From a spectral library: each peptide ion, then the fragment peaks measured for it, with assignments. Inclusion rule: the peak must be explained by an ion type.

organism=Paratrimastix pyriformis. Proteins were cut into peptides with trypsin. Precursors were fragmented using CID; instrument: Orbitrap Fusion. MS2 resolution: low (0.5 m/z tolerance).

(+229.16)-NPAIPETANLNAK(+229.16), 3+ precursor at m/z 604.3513
- (376.32 | 14) y1
- (447.32 | 14) y2
- (448.26 | 1) y2 isotope
- (467.77 | 3) b7-H2O²⁺
- (503.24 | 18) b8-H2O²⁺
- (512.32 | 6) b3
- (544.32 | 4) y3-NH3
- (560.47 | 5) b9-H2O²⁺
- (561.35 | 28) y3
- (562.33 | 4) y3 isotope
- (569.38 | 5) b9²⁺
- (585.21 | 11) y9-H2O²⁺ or y9-NH3²⁺
- (598.57 | 5) precursor-H2O³⁺
- (625.79 | 100) b10²⁺
- (674.47 | 9) y4
- (682.92 | 2) b11²⁺
- (718.54 | 24) b12²⁺
- (771.48 | 3) y5-NH3
- (788.50 | 5) y5
- (851.43 | 3) b6
- (952.58 | 1) b7
- (1023.60 | 2) b8
Confidence in the match: firm

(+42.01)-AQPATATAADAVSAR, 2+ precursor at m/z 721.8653
- (242.21 | 10) b2
- (246.23 | 5) y2
- (333.25 | 48) y3
- (339.21 | 2) b3
- (410.20 | 6) b4
- (432.31 | 13) y4
- (493.26 | 4) b5-H2O
- (503.30 | 8) y5
- (511.27 | 11) b5
- (564.23 | 34) b6-H2O
- (565.15 | 1) b6-H2O isotope
- (582.36 | 7) b6
- (592.29 | 16) y13-H2O²⁺
- (601.31 | 100) y13²⁺ or y6-NH3
- (618.28 | 24) y6
- (656.36 | 5) y14-H2O²⁺
- (665.32 | 20) b7-H2O or y14²⁺
- (671.38 | 3) y7-H2O
- (683.36 | 12) b7
- (689.41 | 46) y7
- (712.88 | 57) precursor-H2O²⁺
- (736.30 | 27) b8-H2O
- (754.30 | 7) b8
- (760.33 | 19) y8
- (761.42 | 1) y8 isotope
- (825.32 | 19) b9
- (861.43 | 38) y9
- (932.49 | 23) y10
- (940.53 | 2) b10
- (1011.55 | 12) b11
- (1033.61 | 10) y11
- (1110.68 | 56) b12
- (1183.75 | 4) y13-H2O
- (1201.77 | 33) y13
- (1250.73 | 3) b14-H2O
Confidence in the match: firm

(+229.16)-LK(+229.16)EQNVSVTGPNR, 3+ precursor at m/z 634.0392
- (343.29 | 9) b1
- (386.28 | 5) y3
- (415.35 | 39) y8²⁺ or b3²⁺
- (443.21 | 17) y4
- (479.35 | 26) b4²⁺
- (536.30 | 85) y10²⁺
- (544.44 | 36) y5
- (585.82 | 100) b6²⁺
- (628.22 | 99) precursor-H2O³⁺
- (643.34 | 16) y6
- (669.90 | 38) b8-H2O²⁺
- (678.85 | 36) b8²⁺
- (729.51 | 38) b9²⁺
- (730.52 | 74) y7
- (757.93 | 28) b10²⁺
- (779.52 | 28) y12²⁺
- (829.43 | 24) y8
- (863.42 | 33) b12²⁺
- (943.60 | 16) y9
Confidence in the match: firm

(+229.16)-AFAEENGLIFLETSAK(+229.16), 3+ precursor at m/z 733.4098
- (376.30 | 58) y1
- (377.31 | 13) y1 isotope
- (429.35 | 6) y2-H2O
- (447.36 | 72) y2
- (516.31 | 4) y3-H2O
- (531.50 | 12) b8²⁺
- (534.36 | 27) y3
- (535.47 | 8) y3 isotope
- (587.77 | 21) b9²⁺
- (635.39 | 20) y4
- (636.41 | 5) y4 isotope
- (661.33 | 23) b10²⁺
- (718.19 | 40) b11²⁺
- (746.45 | 7) y5-H2O
- (747.43 | 2) y5-H2O isotope
- (764.42 | 12) y5
- (782.73 | 37) b12²⁺
- (833.37 | 67) b13²⁺
- (903.40 | 100) b15-H2O²⁺
- (948.51 | 4) b7
- (949.53 | 2) b7 isotope
- (1024.69 | 3) y7
- (1025.58 | 2) y7 isotope
- (1061.67 | 8) b8
- (1062.70 | 6) b8 isotope
- (1174.77 | 14) b9
- (1321.89 | 4) b10
Confidence in the match: firm

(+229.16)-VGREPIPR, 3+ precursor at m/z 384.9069
- (175.15 | 9) y1
- (241.65 | 6) y4²⁺
- (255.20 | 14) y2-NH3
- (271.94 | 86) b3²⁺ or y2
- (301.36 | 3) a1
- (329.33 | 9) b1
- (336.26 | 69) b4²⁺
- (378.99 | 20) precursor-H2O³⁺
- (412.85 | 6) y7²⁺
- (441.31 | 44) b6²⁺
- (482.39 | 100) y4
- (489.78 | 16) b7²⁺
- (525.38 | 13) b3-NH3
- (526.37 | 1) b3-NH3 isotope
- (611.34 | 11) y5
- (612.37 | 2) y5 isotope
- (654.45 | 13) b4-NH3
Confidence in the match: good